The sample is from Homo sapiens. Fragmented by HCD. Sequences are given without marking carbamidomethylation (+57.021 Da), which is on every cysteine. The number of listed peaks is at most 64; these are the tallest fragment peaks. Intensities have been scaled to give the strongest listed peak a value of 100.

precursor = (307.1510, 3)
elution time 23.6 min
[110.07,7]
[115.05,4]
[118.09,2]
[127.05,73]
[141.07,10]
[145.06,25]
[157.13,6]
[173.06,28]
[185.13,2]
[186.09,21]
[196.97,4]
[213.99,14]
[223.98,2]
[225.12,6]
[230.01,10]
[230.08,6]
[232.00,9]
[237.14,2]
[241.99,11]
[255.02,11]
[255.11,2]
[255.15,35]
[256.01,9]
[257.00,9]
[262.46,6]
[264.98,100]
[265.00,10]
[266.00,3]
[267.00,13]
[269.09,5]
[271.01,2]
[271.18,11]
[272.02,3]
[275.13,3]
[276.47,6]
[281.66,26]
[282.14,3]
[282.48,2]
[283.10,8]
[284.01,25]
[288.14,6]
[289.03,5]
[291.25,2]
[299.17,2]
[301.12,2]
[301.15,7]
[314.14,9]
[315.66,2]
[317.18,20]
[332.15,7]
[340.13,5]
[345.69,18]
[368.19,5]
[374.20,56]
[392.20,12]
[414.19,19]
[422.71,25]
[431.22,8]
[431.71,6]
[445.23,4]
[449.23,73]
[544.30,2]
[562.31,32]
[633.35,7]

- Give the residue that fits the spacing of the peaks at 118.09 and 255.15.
  A gap of 137.06 fits histidine (H), residue mass 137.06.

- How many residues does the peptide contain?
  10 residues long.

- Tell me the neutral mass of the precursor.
  The expression (m/z − 1.00728) × 3 evaluates to 918.431 Da.

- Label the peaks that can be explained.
  118.09: y1+; 255.15: y2+; 392.20: y3+; 449.23: y4+; 225.12: y4++; 562.31: y5+; 281.66: y5++; 633.35: y6+; 317.18: y6++; 345.69: y7++; 374.20: y8++; 431.71: y9++; 288.14: y9+++; 173.06: b2+; 230.08: b3+; 237.14: y2-H2O+; 431.22: y4-H2O+; 422.71: y9-H2O++; 269.09: b4-H2O+; 340.13: b5-H2O+; 145.06: a2+; 301.15: parent-H2O+++; 115.05: int GG; 157.13: int AL-CO; 185.13: int AL; 186.09: int GGA; 275.13: int HH; 299.17: int GGAL; 301.12: int DGGA; 332.15: int GHH; 445.23: int LGHH; 110.07: imm(H)

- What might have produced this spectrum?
  GDGGALGHHV [confident]